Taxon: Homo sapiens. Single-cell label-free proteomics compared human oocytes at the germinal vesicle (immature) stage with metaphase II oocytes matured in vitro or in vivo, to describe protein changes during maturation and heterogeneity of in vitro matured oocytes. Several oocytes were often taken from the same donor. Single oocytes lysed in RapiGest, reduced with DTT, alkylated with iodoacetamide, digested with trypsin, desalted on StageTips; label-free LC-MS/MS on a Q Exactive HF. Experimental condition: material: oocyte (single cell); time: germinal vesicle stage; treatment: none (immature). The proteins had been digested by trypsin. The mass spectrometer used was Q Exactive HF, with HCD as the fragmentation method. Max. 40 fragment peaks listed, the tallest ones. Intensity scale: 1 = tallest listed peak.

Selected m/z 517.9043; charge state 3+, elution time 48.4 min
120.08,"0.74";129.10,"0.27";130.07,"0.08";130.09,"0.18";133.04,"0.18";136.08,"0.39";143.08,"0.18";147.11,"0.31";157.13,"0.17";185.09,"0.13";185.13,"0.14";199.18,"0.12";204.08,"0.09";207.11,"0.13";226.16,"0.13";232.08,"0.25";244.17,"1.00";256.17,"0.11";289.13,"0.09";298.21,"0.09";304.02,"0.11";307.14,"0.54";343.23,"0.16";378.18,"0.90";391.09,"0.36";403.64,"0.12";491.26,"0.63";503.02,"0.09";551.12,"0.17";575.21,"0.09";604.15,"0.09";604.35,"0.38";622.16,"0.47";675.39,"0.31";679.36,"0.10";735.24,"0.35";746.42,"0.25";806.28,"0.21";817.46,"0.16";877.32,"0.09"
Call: AC(cam)C(cam)DDIAAALIAC(cam)K
Confidence in the match: 99%
PTMs: carbamidomethylation on C2, carbamidomethylation on C3 and carbamidomethylation on C13 | Calculated monoisotopic mass: 1550.6891 Da | Mass error: +1.3 ppm | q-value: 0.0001 | Species: Homo sapiens | Observed mass: 1550.691 Da | Stretches of unproven order: A1-C2, C3-D5
Fragment matches: y1-H2O 129.10; y1-NH3 130.09; imm(C(cam)) 133.04; AA internal 143.08; y1 147.11; IA-CO internal 157.13; IA internal 185.13; a2 204.08; b2 232.08; IAA internal 256.17; y2-H2O 289.13; ALI internal 298.21; y2 307.14; y3 378.18; C(cam)DD internal 391.09; y4 491.26; C(cam)C(cam)DD internal 551.12; b5-H2O 604.15; y5 604.35; b5 622.16; y6 675.39; b6 735.24; y7 746.42; b7 806.28; y8 817.46; b8 877.32